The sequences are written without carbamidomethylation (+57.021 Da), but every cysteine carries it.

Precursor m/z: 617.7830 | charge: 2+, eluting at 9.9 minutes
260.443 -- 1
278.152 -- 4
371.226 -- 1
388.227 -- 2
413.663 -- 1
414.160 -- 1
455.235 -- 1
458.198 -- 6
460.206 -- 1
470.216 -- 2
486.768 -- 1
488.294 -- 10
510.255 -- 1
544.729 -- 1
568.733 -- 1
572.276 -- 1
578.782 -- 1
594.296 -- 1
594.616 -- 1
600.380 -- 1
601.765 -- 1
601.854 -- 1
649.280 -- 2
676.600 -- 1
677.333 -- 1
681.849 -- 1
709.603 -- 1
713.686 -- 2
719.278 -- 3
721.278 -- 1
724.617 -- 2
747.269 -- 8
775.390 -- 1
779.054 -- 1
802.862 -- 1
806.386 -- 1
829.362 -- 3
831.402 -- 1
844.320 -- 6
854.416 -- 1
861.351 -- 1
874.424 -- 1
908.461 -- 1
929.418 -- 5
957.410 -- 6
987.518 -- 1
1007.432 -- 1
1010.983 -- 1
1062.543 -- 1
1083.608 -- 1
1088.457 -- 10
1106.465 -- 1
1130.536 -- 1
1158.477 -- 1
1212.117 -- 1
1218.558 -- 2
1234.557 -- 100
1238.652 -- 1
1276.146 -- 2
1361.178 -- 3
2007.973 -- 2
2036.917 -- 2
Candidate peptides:
  ARDDCEPLMK | 99%
Modifications: only the fixed ones | Elemental formula: C49H83N15O18S2 | Calculated monoisotopic mass: 1233.5482 Da | Precursor error: +2.6 ppm | Intensity explained: 70% | Protein's organism: Homo sapiens | Precursor neutral mass: 1233.551 Da | Order taken from the database: A1-R2, C5-E6
Ion assignments:
278.152: y2
413.663: b7-H2O++
414.160: b7-NH3++
458.198: b4
488.294: y4
544.729: b9++
719.278: a6
747.269: b6
844.320: b7
929.418: a8
957.410: b8
1007.432: y8
1088.457: b9
1234.557: parent

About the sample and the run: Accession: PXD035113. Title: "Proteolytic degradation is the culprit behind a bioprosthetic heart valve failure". Source species: Homo sapiens. The protease used was trypsin. These spectra were measured on maXis.